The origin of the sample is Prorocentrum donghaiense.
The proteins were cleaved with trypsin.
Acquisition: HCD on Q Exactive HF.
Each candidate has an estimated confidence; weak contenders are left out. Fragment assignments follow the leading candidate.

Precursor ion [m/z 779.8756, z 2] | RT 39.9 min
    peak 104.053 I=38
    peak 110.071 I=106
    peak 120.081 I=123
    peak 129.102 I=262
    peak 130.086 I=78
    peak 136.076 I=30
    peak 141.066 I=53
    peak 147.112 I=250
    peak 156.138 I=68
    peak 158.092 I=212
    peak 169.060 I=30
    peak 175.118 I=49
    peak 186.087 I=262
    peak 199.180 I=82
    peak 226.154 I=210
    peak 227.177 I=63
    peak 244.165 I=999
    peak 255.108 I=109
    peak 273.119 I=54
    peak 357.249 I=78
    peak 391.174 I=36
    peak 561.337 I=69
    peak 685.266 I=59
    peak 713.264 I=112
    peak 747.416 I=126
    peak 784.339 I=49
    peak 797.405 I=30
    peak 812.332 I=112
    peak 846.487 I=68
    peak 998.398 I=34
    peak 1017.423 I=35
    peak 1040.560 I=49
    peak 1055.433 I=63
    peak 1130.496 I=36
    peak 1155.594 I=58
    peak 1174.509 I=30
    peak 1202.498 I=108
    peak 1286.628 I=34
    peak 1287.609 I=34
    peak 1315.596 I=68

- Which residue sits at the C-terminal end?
  It is lysine (K).

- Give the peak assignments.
  104.05 -> M immonium, 110.07 -> H immonium, 120.08 -> F immonium, 129.10 -> y1-H2O, 130.09 -> y1-NH3, 147.11 -> y1, 158.09 -> a2, 169.06 -> b2-NH3, 186.09 -> b2, 226.15 -> y2-H2O, 244.17 -> y2, 255.11 -> b3-H2O, 273.12 -> b3, 357.25 -> y3, 391.17 -> int WGF, 561.34 -> y5, 685.27 -> a7, 713.26 -> b7, 747.42 -> y6, 784.34 -> a8, 812.33 -> b8, 846.49 -> y7, 1040.56 -> y9, 1055.43 -> b10, 1155.59 -> y10, 1174.51 -> a11, 1202.50 -> b11, 1286.63 -> y11, 1315.60 -> b12

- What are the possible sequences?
  NASMDGHVWGFLPK 99%

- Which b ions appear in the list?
  b2, b3, b7, b8, b10, b11 and b12.